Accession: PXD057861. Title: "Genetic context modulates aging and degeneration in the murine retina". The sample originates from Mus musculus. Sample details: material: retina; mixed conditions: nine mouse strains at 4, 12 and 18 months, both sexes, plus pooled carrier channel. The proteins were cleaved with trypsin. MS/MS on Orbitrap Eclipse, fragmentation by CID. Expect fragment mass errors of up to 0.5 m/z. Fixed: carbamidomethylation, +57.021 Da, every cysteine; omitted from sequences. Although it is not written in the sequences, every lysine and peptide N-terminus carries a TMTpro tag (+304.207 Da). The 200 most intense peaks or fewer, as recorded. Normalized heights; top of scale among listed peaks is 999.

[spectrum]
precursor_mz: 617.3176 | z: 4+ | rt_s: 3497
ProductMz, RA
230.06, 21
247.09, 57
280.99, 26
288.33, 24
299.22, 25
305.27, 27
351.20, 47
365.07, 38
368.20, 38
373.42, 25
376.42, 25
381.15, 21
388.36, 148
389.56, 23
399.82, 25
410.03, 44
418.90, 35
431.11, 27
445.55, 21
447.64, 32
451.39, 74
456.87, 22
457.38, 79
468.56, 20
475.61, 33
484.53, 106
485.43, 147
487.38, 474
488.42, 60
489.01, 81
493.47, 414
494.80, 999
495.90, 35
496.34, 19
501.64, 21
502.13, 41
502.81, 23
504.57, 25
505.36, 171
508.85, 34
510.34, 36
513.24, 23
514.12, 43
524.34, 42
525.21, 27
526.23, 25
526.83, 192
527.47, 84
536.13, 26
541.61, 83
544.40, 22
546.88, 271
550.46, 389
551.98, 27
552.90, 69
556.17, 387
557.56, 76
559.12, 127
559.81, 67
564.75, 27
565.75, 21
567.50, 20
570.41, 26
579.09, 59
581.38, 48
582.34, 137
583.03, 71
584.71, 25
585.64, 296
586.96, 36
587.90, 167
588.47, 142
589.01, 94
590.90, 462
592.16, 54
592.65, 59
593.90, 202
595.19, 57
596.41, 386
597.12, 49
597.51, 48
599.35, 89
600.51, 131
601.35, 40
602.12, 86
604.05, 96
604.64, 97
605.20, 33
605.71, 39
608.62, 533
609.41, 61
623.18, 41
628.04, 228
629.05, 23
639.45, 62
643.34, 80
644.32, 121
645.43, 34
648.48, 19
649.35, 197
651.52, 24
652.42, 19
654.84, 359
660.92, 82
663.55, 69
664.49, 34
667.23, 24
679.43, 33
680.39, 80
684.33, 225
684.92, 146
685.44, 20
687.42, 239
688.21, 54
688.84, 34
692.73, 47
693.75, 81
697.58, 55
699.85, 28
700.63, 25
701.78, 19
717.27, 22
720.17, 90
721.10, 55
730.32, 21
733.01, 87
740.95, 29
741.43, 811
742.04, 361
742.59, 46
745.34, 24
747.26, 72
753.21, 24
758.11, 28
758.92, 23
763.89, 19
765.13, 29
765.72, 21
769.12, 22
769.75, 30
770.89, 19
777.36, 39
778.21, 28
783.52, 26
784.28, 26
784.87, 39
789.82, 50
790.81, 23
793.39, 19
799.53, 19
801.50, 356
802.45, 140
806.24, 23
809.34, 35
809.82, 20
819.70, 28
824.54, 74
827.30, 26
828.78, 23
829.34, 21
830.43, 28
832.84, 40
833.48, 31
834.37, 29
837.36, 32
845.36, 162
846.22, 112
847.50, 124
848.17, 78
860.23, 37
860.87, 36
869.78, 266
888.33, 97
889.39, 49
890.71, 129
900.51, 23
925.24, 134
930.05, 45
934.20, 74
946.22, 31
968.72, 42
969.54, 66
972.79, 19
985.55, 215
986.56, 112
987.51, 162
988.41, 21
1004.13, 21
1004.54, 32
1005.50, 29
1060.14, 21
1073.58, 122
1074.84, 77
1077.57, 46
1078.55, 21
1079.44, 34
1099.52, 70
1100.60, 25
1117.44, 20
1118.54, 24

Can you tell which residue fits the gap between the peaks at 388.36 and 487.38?
The two peaks differ by 99.02; this matches valine (V), residue mass 99.07.

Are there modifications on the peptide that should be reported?
The answer is no.

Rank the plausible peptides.
1) AESHCLDHINPSNSLVNVR	confident, 99%

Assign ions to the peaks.
388.36 -> y3; 389.56 -> y3 13C; 487.38 -> y4; 488.42 -> y4 13C; 493.47 -> y9 2+; 494.80 -> b10 3+; 505.36 -> b2; 550.46 -> y10 2+; 556.17 -> b12 3+; 600.51 -> y5; 601.35 -> y5 13C; 628.04 -> b8 2+; 654.84 -> y17 3+; 684.33 -> b9 2+; 687.42 -> y6; 741.43 -> b10 2+; 801.50 -> y7; 802.45 -> y7 13C; 869.78 -> y15 2+; 890.71 -> b13 2+; 985.55 -> y9; 986.56 -> y9 13C

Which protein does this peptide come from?
Zinc finger protein castor homolog 1 (Casz1, Q9CWL2), residues 1199 to 1217.

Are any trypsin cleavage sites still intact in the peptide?
Missed sites: 0.

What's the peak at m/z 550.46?
mz=550.46; ion=y10 2+; description=the last 10 residues (NPSNSLVNVR), charge 2+

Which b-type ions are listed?
b2, b8, b9, b10, b12 and b13.